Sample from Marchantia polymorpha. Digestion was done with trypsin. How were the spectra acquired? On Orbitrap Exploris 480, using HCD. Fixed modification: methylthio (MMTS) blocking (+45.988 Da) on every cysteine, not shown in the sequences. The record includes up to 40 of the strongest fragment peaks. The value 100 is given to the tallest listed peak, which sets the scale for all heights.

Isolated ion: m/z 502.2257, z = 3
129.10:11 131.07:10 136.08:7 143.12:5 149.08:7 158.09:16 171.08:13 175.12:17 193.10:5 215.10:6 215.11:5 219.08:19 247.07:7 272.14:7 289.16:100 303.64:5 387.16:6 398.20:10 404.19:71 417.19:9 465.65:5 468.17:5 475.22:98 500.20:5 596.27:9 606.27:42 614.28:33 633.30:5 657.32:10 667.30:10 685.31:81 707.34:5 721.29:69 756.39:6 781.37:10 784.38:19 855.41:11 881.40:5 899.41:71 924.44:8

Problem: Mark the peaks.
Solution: 158.09 -> y1-NH3; 175.12 -> y1; 215.10 -> internal VD; 215.11 -> y2-NH3; 219.08 -> internal DM-CO; 247.07 -> internal DM; 272.14 -> y3-NH3; 289.16 -> y3; 303.64 -> y6++; 387.16 -> y4-NH3; 398.20 -> b4; 404.19 -> y4; 475.22 -> y5; 500.20 -> internal PDSEA; 596.27 -> b6-H2O; 606.27 -> y6; 614.28 -> b6; 657.32 -> a7; 667.30 -> b7-H2O; 685.31 -> b7; 721.29 -> y7; 756.39 -> a8; 784.38 -> b8; 881.40 -> b9-H2O; 899.41 -> b9

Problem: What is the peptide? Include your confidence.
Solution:
  KGPDSEAVDMADGGR, confident, 99%

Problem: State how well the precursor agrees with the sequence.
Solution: With a calculated m/z of 502.2281, the error comes to -4.7 ppm.

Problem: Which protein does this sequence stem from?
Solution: Vacuolar protein 8 (AXG93_4242s1210, A0A176VVL9), residues 226 to 240.

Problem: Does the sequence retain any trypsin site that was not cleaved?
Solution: The peptide has 1, after K1.

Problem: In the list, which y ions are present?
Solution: y1, y3, y4, y5, y6 and y7.